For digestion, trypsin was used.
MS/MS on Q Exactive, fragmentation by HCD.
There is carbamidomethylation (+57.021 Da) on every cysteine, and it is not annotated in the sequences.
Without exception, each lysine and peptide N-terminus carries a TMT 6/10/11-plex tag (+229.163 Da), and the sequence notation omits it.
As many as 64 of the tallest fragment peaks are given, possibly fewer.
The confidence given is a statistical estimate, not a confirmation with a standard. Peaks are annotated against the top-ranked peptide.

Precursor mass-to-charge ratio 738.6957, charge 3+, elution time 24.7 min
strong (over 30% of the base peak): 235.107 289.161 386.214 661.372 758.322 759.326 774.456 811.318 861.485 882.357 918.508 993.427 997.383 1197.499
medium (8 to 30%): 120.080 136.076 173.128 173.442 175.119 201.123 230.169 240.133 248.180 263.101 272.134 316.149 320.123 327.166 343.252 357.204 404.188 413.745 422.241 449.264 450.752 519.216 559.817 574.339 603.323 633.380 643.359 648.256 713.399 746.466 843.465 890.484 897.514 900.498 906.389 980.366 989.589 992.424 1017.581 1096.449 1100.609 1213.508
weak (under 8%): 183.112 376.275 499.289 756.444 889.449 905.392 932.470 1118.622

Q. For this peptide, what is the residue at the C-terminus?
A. R, arginine.

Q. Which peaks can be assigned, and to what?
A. 136.08 is immonium Y; 173.13 is SI-CO internal; 175.12 is y1+; 183.11 is SI-H2O internal; 201.12 is SI internal; 230.17 is tag ion; 235.11 is AY internal; 272.13 is y2-NH3+; 289.16 is y2+; 316.15 is TVD internal; 343.25 is b1+; 404.19 is y3+; 519.22 is y4+; 574.34 is b4+; 633.38 is a5+; 643.36 is b5-H2O+; 648.26 is y5+; 661.37 is b5+; 756.44 is b6-H2O+; 774.46 is b6+; 811.32 is y6+; 861.49 is b7+; 882.36 is y7+; 900.50 is b8-H2O+; 918.51 is b8+; 980.37 is y8-NH3+; 997.38 is y8+; 1017.58 is b9+; 1096.45 is y9+; 1100.61 is b10-H2O+; 1118.62 is b10+; 1197.50 is y10+

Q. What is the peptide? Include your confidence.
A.
1) ISSGSISGVTVDAYEDDNR | 0.99

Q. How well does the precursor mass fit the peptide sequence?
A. Compared with the calculated m/z (738.6956), the error amounts to +0.1 ppm.

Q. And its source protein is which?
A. Probable methyltransferase PMT2 (At1g26850, B9DFI7), residues 425 to 443.

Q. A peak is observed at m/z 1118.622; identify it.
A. m/z 1118.622 is due to b10+, that is, the first 10 residues (ISSGSISGVT), charge 1+.

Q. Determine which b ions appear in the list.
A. b1, b4, b5, b6, b7, b8, b9 and b10.